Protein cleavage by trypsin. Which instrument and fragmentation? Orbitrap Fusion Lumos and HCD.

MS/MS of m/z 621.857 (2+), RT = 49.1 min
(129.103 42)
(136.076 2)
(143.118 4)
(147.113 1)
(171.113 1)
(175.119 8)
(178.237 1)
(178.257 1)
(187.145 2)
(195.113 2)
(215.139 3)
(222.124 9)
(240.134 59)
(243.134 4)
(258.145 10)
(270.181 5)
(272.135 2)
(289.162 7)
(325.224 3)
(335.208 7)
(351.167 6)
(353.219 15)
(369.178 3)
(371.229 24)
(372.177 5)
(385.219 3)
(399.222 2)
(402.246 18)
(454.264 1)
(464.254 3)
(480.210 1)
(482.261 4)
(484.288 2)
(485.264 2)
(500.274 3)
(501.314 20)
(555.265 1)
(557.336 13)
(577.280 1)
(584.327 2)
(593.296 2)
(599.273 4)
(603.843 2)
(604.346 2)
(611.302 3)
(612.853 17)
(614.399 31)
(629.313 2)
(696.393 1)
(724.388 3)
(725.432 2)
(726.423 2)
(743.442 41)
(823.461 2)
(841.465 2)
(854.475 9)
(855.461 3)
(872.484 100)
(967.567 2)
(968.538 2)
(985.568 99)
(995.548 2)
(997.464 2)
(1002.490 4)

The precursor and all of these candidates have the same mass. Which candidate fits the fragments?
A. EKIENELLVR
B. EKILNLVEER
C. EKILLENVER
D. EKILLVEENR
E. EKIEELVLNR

The answer is EKIEELVLNR, option E. Looking at matched b and y ions, we get 10 for A, 6 for B, 6 for C, 7 for D and 14 for E.

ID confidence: near certain, 99%
Interpreted peaks: 175.119 is y1, 215.139 is internal IE-28, 240.134 is b2-18, 243.134 is internal IE, 258.145 is b2, 272.135 is y2-17, 289.162 is y2, 353.219 is b3-18, 371.229 is b3, 372.177 is internal IEE, 385.219 is y3-17, 402.246 is y3, 482.261 is b4-18, 484.288 is y4-17, 485.264 is internal IEEL, 500.274 is b4, 501.314 is y4, 557.336 is y9^2, 611.302 is b5-18, 612.853 is p-18^2, 614.399 is y5, 629.313 is b5, 724.388 is b6-18, 725.432 is y6-18, 743.442 is y6, 823.461 is b7-18, 841.465 is b7, 854.475 is y7-18, 855.461 is y7-17, 872.484 is y7, 967.567 is y8-18, 968.538 is y8-17, 985.568 is y8